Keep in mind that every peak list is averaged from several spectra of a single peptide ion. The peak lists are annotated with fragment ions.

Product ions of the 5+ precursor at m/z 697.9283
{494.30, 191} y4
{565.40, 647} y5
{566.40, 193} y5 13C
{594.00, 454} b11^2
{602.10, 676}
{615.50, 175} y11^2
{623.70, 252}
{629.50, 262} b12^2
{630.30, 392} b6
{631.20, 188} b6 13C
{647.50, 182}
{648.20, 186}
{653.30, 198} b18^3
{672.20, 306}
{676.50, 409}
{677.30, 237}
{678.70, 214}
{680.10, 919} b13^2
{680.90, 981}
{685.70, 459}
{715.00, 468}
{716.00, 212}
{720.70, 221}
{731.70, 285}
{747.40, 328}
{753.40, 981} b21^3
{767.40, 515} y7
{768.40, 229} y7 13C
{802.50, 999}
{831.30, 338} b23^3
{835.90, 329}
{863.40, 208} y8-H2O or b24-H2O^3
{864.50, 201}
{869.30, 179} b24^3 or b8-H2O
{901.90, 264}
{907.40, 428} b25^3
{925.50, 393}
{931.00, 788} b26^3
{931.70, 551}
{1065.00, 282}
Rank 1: AKDEADEKDAIATVNKQEDANFSNNAMAEAFK
Confidence: very strong
Close rivals: nothing close
PTMs: none | Monoisotopic mass: 3484.6053 Da | Bond coverage: 11 of 31 | Protein's organism: Escherichia coli | Stretches of unproven order: A1-D6, E7-I11, V14-E18, D19-N21, F22-S23, E29-K32

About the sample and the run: Sample organism: Escherichia coli. The fragmentation method was CID. Fragments were measured at unit resolution, so match them within 0.5 m/z.